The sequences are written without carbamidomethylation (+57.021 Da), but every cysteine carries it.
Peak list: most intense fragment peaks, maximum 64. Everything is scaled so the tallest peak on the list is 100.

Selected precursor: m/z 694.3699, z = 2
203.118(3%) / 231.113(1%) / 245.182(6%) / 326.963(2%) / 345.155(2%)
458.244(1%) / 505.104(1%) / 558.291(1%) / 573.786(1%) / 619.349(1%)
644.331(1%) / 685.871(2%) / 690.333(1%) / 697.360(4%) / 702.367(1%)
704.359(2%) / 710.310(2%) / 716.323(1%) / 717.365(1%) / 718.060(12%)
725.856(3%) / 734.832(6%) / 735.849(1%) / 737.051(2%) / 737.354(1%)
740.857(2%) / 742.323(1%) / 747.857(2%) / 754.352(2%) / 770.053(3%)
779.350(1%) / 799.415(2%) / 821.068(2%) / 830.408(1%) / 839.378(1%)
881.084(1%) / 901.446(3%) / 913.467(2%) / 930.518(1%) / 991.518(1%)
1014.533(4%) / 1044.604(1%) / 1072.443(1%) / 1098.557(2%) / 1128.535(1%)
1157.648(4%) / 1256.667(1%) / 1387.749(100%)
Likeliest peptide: VMNLDKEALEIL [fairly confident]
Mods: none; Molecular formula: C61H106N14O20S; Explained intensity: 65%; Backbone bonds with an ion: 8 of 11; Observed mass: 1386.725 Da; Peptide ends: one end was not made by the enzyme
Labelled peaks: 203.118 is a2, 231.113 is b2, 245.182 is y2, 345.155 is b3, 458.244 is b4, 685.871 is prec-17^2+, 830.408 is b7, 901.446 is b8, 930.518 is y8, 1014.533 is b9, 1157.648 is y10, 1256.667 is b11, 1387.749 is prec

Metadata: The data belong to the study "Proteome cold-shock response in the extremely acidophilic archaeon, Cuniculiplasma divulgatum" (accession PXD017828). The biological material was derived from Cuniculiplasma divulgatum. Experimental condition: strain: S5 (JCM 30642T); material: cells; medium: modified DSMZ medium 88. Protease used: trypsin.